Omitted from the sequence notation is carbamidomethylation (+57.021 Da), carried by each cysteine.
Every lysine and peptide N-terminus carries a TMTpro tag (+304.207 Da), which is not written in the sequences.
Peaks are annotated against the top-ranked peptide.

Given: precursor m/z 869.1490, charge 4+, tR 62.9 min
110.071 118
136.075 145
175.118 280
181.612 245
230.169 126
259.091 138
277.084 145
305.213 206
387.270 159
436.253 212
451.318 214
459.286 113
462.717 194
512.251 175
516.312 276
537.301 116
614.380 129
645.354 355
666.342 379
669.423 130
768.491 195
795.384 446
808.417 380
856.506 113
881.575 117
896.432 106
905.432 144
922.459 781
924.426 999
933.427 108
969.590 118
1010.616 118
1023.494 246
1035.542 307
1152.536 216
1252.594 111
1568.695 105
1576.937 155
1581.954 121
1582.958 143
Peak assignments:
110.07 imm(H)
136.08 imm(Y)
175.12 y1
259.09 int. EE
277.08 int. EM[+15.9949]
305.21 tag ion
387.27 y3
436.25 b1
516.31 y4
537.30 b2
645.35 y5
666.34 b3
795.38 b4
808.42 y6
896.43 a5
905.43 y7-NH3
922.46 y7
924.43 b5
1023.49 b6
1035.54 y8
1152.54 b7
1252.59 y10
1568.70 y13
Assignment: MTEEEVEM[+15.9949]LVAGHEDSNGCINYEELVR
Confidence: 99%
Other candidates: none close
Mods: oxidation on M8 | Formula: C138[13C]7H230N36[15N]2O54S3 | Share of listed intensity explained: 72% | Protein match: Isoform Smooth muscle of Myosin light polypeptide 6 (MYL6, P60660-2) | Species: Homo sapiens | Observed mass: 3472.567 Da | Residues whose order the peaks leave open: M8-E14, D15-N17, G18-C19, L25-V26

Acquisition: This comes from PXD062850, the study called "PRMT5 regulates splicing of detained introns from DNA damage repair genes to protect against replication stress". The sample analysed here came from Homo sapiens. The study asks why Merkel cell carcinoma cells are sensitive to PRMT5 inhibition. Cells were treated with a PRMT5 inhibitor for 4, 8 or 12 days and profiled by multiplexed TMT proteomics, alongside CRISPR screening and transcriptome analysis of detained intron splicing. Conditions of this sample: material: Merkel cell carcinoma cells. The protein sample was treated with trypsin for digestion. Fragmentation by HCD; spectra measured on Orbitrap Eclipse.